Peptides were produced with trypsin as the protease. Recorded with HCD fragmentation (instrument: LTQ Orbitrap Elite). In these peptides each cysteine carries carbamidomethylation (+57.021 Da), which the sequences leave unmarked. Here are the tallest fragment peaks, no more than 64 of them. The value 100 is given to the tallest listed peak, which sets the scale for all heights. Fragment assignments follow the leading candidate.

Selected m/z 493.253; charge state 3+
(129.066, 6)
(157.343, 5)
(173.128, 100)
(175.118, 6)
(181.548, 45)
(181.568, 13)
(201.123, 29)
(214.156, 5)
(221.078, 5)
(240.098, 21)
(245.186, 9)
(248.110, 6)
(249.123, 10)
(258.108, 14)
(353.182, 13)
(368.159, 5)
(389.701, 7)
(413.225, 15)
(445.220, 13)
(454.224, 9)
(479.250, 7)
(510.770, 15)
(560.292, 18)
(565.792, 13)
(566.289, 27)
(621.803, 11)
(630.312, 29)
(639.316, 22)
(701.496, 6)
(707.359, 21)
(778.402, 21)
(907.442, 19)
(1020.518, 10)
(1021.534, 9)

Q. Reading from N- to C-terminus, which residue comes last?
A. Arginine, R.

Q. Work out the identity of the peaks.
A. 175.118 = y1, 413.225 = y3, 560.292 = y4, 707.359 = y5, 778.402 = y6, 389.701 = y6++, 907.442 = y7, 454.224 = y7++, 1020.518 = y8, 510.770 = y8++, 639.316 = y10++, 201.123 = b2, 445.220 = y7-H2O++, 565.792 = y9-H2O++, 566.289 = y9-NH3++, 630.312 = y10-H2O++, 173.128 = a2, 240.098 = internal EQ-H2O, 258.108 = internal EQ

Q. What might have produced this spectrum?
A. SLEQIEAFFHTR (almost certain, 99%)

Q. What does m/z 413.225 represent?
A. Ion: y3. m/z: 413.225. Corresponds to the last 3 residues (HTR), charge 1+.

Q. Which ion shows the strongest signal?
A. Peak m/z 173.128 -> a2: the first 2 residues (SL), charge 1+, minus CO.

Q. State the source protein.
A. Solute carrier family 2, facilitated glucose transporter member 6 (Slc2a6, Q3UDF0), residues 480 to 491.